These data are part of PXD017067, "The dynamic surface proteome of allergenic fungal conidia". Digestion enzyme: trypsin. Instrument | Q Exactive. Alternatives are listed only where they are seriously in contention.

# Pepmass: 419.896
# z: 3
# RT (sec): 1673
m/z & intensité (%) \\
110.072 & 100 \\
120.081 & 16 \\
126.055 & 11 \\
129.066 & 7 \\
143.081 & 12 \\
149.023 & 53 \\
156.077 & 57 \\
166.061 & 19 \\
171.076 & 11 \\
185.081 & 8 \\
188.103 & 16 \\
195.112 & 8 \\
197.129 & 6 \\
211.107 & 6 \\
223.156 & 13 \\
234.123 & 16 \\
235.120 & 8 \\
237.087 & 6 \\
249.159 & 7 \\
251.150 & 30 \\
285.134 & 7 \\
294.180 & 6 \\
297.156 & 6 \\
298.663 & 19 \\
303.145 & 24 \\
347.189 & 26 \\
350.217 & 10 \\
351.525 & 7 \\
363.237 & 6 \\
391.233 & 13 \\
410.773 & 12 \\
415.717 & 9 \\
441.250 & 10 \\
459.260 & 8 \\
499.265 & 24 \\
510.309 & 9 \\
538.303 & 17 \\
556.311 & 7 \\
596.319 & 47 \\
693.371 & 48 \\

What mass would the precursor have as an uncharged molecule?
Using (m/z − 1.00728) × 3, the mass is 1256.666 Da.

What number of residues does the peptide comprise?
11 residues long.

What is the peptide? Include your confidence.
NTVIHPPPVFH
Match confidence: near certain, 99%

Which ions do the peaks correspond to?
imm H (110.072); imm F (120.081); y1 (156.077); a2 (188.103); int PP (195.112); int PV (197.129); int IH-CO (223.156); int HP (235.120); int IH (251.150); y2-H2O (285.134); int PPV (294.180); b3-H2O (297.156); y5(2+) (298.663); y2 (303.145); y6(2+) (347.189); int VIH (350.217); int PPPV (391.233); y7(2+) (415.717); int PPVF (441.250); y4 (499.265); int PPPVF (538.303); y5 (596.319); y6 (693.371)